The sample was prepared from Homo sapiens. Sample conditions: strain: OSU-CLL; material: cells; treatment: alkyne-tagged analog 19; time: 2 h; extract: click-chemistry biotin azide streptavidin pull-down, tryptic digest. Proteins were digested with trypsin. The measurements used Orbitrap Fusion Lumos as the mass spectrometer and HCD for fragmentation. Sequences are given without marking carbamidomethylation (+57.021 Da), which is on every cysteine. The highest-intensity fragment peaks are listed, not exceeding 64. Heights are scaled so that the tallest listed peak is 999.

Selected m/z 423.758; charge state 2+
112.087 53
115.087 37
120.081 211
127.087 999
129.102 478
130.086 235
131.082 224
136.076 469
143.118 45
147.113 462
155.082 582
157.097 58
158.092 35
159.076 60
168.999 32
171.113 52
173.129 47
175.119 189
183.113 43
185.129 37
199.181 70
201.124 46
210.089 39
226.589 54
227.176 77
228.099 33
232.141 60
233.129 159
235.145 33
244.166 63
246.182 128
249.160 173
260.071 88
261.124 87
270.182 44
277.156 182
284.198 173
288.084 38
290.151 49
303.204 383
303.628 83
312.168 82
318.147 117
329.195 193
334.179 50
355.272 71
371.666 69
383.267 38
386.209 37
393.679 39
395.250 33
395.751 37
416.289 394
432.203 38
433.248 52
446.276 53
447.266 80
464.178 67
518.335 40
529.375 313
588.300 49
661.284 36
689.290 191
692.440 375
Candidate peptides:
* GPYLLGVK, 0.99
Modifications: none | Monoisotopic mass: 845.5011 Da | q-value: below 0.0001 | Source protein: Iron-responsive element-binding protein 2 (IREB2, P48200) | Protein positions: 861-868 | Order taken from the database: none
Matched peaks:
127.087 a2
129.102 y1-H2O
130.086 y1-NH3
136.076 Y immonium
143.118 internal-LG-CO
147.113 y1
155.082 b2
157.097 internal-GV
171.113 internal-LG
199.181 internal-LL-CO
227.176 internal-LL
233.129 internal-PY-CO
246.182 y2
249.160 internal-YL-CO
261.124 internal-PY
270.182 internal-LGV
277.156 internal-YL
284.198 internal-LLG
290.151 a3
303.204 y3
318.147 b3
383.267 internal-LLGV
395.250 y7^2
416.289 y4
447.266 internal-YLLG
529.375 y5
692.440 y6